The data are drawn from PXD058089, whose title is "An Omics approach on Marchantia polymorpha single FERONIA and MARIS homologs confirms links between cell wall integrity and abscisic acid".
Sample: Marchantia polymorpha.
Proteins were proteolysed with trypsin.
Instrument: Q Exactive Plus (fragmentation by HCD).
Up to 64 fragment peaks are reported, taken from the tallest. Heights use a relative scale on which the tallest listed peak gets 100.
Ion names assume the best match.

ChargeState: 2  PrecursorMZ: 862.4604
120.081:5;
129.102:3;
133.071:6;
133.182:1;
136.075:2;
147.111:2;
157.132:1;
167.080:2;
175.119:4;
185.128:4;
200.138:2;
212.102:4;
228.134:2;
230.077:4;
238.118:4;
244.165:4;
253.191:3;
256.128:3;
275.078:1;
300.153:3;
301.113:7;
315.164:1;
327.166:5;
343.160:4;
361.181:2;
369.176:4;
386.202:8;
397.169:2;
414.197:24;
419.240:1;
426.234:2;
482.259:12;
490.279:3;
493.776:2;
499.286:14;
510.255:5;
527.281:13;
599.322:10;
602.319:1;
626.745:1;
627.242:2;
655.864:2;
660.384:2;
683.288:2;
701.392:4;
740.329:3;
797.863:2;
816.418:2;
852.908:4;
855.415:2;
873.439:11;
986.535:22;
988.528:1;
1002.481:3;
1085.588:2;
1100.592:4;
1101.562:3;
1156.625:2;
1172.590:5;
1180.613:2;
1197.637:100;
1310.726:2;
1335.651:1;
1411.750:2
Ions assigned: 175.119 y1 +R | 419.240 y3 +LM | 490.279 y4 +A | 660.384 y6 +AV | 986.535 y9 +PTQ | 493.776 y9++ | 1100.592 y10 +N | 1197.637 y11 +P | 599.322 y11++ | 1310.726 y12 +I | 655.864 y12++ | 185.128 b2 +IA | 300.153 b3 +D | 414.197 b4 +N | 527.281 b5 +I | 1180.613 y11-NH3 | 397.169 b4-NH3 | 510.255 b5-NH3 | 157.132 a2 | 386.202 a4 | 499.286 a5 | 200.138 internal NI-CO | 212.102 internal PN | 228.134 internal NI | 230.077 internal DN | 301.113 internal ADN | 327.166 internal PTQ | 343.160 internal DNI
Rank 1: IADNIPNPTQAVALMR
Estimated probability: 0.99
Competing matches: -
Calculated monoisotopic mass: 1722.9087 Da
Precursor error: -1.4 ppm
Intensity explained: 70%
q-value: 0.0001
Protein match: glucan endo-1,3-beta-D-glucosidase (AXG93_4773s1000, A0A176WJ23)
Residues: 47-62
Taxon: Marchantia polymorpha
Measured neutral mass: 1722.906 Da
Residues the ladder does not order: I1-A2, P8-Q10, A11-V12, L14-M15